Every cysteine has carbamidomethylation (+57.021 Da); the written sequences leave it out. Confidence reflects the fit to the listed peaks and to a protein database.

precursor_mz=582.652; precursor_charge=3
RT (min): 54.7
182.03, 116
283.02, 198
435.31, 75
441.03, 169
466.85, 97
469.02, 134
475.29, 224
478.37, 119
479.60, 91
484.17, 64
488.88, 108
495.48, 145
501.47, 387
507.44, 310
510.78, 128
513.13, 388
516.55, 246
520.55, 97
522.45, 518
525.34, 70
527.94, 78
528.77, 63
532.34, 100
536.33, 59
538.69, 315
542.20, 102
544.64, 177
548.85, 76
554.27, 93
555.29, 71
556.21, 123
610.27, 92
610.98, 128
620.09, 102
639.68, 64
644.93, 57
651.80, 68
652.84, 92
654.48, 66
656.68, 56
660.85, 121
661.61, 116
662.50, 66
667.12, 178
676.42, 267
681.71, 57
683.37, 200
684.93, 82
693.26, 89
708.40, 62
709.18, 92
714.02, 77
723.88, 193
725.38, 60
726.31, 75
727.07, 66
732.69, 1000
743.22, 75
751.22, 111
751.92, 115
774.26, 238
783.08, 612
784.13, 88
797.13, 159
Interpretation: DEHSKAELKKALITY (99%)
Mods: none | Calculated mass: 1744.9359 Da | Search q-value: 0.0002 | Species: Schizosaccharomyces pombe | Precursor neutral mass: 1744.934 Da
Fragment annotation:
732.69,b13^2+
783.08,b14^2+
522.45,b14^3+
501.47,y13^3+
475.29,y8^2+
283.02,y2
797.13,b7
469.02,b4
510.78,b9-H2O^2+
182.03,y1
751.22,y13^2+
708.40,y6

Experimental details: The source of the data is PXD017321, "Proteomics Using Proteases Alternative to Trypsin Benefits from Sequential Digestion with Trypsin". The sample was sourced from Schizosaccharomyces pombe OY26. Sample details: strain: oy26; material: whole cell lysate; extract: in-gel digest with AspN. For digestion, Asp-N was used. Fragmentation by CID; spectra measured on LTQ Orbitrap Elite. Fragment tolerance: 0.5 m/z.